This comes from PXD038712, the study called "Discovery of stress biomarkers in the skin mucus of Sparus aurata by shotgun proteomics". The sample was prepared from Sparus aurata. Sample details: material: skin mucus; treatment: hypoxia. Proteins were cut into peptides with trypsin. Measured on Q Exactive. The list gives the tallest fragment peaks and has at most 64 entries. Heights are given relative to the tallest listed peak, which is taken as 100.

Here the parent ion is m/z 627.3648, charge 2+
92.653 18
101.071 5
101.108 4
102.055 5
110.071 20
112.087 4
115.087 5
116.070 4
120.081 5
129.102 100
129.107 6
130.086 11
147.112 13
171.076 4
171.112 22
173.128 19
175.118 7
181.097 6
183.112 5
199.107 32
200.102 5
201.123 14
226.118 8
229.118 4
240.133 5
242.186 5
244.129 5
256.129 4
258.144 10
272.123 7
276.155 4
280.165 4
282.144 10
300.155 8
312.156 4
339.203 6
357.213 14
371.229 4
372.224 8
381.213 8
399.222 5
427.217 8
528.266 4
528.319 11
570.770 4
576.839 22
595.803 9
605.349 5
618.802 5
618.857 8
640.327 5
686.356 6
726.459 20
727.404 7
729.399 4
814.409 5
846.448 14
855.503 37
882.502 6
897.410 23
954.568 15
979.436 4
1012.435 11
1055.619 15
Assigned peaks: 147.112 y1+; 372.224 y3+; 528.319 y4+; 726.459 y6+; 855.503 y7+; 954.568 y8+; 1055.619 y9+; 576.839 y10++; 199.107 b2+; 300.155 b3+; 399.222 b4+; 528.266 b5+; 882.502 b8+; 129.102 y1-H2O+; 130.086 y1-NH3+; 258.144 y2-NH3+; 181.097 b2-H2O+; 282.144 b3-H2O+; 381.213 b4-H2O+; 171.112 a2+; 371.229 a4+; 427.217 int PTVE; 101.071 imm Q; 101.108 imm K; 102.055 imm E; 112.087 imm R-NH3
Peptide candidates:
1. TPTVEVVRPQK (confidence 99%)
Modified residues: none
Monoisotopic mass: 1252.7139 Da
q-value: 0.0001